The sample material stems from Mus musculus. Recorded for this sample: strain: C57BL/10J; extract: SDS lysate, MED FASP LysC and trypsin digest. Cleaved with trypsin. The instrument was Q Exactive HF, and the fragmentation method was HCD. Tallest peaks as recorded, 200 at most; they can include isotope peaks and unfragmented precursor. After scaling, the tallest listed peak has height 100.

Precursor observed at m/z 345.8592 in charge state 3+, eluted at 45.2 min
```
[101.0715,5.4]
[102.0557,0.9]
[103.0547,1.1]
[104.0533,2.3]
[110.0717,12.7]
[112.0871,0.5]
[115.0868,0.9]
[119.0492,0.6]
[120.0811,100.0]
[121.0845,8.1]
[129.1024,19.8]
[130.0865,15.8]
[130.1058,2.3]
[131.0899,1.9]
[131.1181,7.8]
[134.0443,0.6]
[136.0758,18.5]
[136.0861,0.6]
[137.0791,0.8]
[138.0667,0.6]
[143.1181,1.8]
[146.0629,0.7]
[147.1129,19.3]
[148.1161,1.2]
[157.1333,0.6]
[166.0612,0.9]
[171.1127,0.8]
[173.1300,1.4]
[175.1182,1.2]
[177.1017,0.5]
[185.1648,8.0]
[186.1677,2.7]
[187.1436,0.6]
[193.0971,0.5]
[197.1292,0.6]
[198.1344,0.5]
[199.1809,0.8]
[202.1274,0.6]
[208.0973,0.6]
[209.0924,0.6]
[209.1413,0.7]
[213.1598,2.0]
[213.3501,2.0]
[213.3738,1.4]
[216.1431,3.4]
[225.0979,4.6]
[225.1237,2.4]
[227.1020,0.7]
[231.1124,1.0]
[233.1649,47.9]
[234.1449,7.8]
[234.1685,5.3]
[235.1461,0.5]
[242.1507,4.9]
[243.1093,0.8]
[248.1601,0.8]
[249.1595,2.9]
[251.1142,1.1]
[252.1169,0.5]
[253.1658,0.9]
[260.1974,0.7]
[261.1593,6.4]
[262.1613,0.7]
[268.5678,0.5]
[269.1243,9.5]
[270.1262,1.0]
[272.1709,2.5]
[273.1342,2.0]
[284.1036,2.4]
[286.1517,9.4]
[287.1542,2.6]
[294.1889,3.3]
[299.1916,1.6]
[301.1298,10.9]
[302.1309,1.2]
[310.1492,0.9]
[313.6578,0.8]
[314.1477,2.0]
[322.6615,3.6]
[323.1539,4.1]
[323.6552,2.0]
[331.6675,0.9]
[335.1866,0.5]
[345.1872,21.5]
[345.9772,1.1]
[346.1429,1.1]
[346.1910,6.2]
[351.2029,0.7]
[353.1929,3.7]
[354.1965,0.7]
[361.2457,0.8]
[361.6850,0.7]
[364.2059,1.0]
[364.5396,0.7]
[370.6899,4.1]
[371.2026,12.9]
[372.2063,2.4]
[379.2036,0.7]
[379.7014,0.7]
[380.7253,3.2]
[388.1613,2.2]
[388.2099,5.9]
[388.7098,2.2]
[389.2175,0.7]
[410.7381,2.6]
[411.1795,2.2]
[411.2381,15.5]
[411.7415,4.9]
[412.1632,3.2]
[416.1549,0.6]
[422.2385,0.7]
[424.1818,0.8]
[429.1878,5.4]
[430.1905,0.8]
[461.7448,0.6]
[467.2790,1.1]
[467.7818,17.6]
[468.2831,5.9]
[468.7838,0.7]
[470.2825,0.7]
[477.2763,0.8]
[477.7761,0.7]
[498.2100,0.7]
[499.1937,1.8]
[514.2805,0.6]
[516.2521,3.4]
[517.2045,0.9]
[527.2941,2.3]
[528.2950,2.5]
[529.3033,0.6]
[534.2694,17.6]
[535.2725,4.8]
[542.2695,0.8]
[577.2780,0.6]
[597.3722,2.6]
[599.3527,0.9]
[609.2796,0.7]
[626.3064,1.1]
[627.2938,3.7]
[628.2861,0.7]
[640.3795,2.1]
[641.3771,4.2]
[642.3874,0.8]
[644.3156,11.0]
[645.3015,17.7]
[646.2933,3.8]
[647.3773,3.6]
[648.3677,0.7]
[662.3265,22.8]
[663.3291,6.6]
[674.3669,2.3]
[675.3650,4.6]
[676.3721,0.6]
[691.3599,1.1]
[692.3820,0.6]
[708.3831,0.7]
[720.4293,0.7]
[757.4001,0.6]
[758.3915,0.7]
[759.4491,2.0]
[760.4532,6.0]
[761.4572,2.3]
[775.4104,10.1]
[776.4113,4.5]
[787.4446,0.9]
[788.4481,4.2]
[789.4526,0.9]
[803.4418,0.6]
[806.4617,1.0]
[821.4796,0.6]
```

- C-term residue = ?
  It is lysine (K).

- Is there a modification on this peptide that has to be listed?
  No modification to report.

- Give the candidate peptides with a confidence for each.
  LFLQYHSK (confidence 99%)

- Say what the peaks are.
  101.0715 → imm Q
110.0717 → imm H
120.0811 → imm F
121.0845 → imm F M+1
129.1024 → y1-H2O
130.0865 → y1-NH3
130.1058 → y1-H2O M+1
131.0899 → y1-NH3 M+1
136.0758 → imm Y
137.0791 → imm Y M+1
147.1129 → y1
148.1161 → y1 M+1
177.1017 → y3-H2O^2
225.0979 → int. HS
233.1649 → a2
234.1449 → y2
234.1685 → a2 M+1
235.1461 → y2 M+1
242.1507 → int. LQ
261.1593 → b2
262.1613 → b2 M+1
273.1342 → int. YH-CO
301.1298 → int. YH
302.1309 → int. YH M+1
322.6615 → y5-H2O^2
323.1539 → y5-NH3^2
323.6552 → y5-NH3^2 M+1
331.6675 → y5^2
353.1929 → y3-H2O
354.1965 → y3-H2O M+1
371.2026 → y3
372.2063 → y3 M+1
379.2036 → y6-H2O^2
379.7014 → y6-H2O^2 M+1
388.1613 → int. YHS
388.2099 → y6^2
388.7098 → y6^2 M+1
389.2175 → int. FLQ
429.1878 → int. QYH
430.1905 → int. QYH M+1
461.7448 → y7^2
516.2521 → y4-H2O
534.2694 → y4
535.2725 → y4 M+1
542.2695 → int. LQYH
644.3156 → y5-H2O
645.3015 → y5-NH3
662.3265 → y5
663.3291 → y5 M+1
757.4001 → y6-H2O
758.3915 → y6-NH3
775.4104 → y6
776.4113 → y6 M+1

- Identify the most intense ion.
  Assignment for m/z 120.0811: imm F, i.e. the immonium ion of phenylalanine.